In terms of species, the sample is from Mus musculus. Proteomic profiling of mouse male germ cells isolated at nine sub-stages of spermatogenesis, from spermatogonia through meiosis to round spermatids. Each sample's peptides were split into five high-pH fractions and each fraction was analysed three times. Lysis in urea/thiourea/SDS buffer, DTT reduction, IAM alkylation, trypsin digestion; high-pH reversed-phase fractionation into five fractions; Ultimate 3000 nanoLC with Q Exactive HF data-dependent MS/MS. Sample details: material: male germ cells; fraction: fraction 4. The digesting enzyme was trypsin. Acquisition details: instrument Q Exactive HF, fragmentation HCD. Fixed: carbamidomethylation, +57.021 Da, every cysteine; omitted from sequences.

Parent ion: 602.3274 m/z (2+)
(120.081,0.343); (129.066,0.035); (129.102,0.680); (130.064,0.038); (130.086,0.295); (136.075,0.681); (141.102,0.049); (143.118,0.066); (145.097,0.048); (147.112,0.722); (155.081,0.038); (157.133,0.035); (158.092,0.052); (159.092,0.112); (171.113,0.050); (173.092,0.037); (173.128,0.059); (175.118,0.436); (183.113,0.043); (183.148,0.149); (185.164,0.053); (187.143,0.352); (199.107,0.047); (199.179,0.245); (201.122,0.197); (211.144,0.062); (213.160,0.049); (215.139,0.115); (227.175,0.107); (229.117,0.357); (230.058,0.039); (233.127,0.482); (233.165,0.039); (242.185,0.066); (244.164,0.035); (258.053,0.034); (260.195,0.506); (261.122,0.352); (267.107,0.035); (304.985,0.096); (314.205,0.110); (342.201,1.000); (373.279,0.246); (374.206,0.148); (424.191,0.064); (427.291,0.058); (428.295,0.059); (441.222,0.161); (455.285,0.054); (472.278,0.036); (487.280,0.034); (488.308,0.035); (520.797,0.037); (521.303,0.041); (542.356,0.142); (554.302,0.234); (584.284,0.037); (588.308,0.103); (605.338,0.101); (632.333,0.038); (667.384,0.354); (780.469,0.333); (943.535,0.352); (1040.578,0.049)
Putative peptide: YPYLLLHER
Match confidence: firm
Modified residues: none; Formula: C58H86N14O14; Calculated monoisotopic mass: 1202.6448 Da; Precursor mass error: -3.8 ppm; Matched intensity: 35%; Bond coverage: 7 of 8; From protein: Probable helicase senataxin (Setx, A2AKX3); Observed mass: 1202.640 Da; Residues whose order the peaks leave open: H7-E8
Interpreted peaks: 136.08 is imm(Y); 158.09 is y1-NH3; 175.12 is y1; 233.13 is a2; 261.12 is b2; 374.21 is internal PYL; 424.19 is b3; 441.22 is y3; 472.28 is y7^2; 520.80 is y8^2; 521.30 is y8^2 13C; 554.30 is y4; 632.33 is b5-H2O; 667.38 is y5; 780.47 is y6; 943.54 is y7; 1040.58 is y8